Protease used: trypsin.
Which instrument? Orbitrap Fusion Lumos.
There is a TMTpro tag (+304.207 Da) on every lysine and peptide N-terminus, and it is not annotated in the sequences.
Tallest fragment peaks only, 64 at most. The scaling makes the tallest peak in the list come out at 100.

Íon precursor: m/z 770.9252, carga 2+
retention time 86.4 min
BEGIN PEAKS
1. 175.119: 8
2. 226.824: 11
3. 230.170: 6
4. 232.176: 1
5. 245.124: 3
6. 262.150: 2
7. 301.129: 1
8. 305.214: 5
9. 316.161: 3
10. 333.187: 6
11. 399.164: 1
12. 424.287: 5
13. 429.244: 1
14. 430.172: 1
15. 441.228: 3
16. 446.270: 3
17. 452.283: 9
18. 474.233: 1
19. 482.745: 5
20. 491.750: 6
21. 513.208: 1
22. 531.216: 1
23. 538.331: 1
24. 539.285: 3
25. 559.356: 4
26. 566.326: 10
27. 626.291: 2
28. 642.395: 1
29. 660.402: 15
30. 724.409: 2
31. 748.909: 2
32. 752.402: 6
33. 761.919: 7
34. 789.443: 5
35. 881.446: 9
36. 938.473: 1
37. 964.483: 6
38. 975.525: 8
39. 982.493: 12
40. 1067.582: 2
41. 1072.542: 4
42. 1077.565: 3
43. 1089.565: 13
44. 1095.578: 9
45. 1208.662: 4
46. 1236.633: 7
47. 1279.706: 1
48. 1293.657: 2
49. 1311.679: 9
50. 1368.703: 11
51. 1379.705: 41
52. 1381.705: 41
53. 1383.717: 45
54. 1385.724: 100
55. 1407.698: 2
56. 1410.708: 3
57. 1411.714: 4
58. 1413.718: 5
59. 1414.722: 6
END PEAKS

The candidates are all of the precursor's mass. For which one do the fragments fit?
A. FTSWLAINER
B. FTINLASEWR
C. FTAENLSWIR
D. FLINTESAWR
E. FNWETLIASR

E, which is FNWETLIASR.

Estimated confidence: 99%
Ion assignments: y1 at 175.12, y2-NH3 at 245.12, y2 at 262.15, cleaved tag at 305.21, y3-NH3 at 316.16, y3 at 333.19, a1 at 424.29, y4-NH3 at 429.24, NWE internal at 430.17, y4 at 446.27, b1 at 452.28, NWET internal at 531.22, a2 at 538.33, y5 at 559.36, b2 at 566.33, y6-H2O at 642.40, y6 at 660.40, a3 at 724.41, b3 at 752.40, parent-H2O 2+ at 761.92, y7 at 789.44, b4 at 881.45, b5-H2O at 964.48, y8 at 975.53, b5 at 982.49, a6 at 1067.58, y9-NH3 at 1072.54, b6-H2O at 1077.57, y9 at 1089.57, b6 at 1095.58, b7 at 1208.66, b8 at 1279.71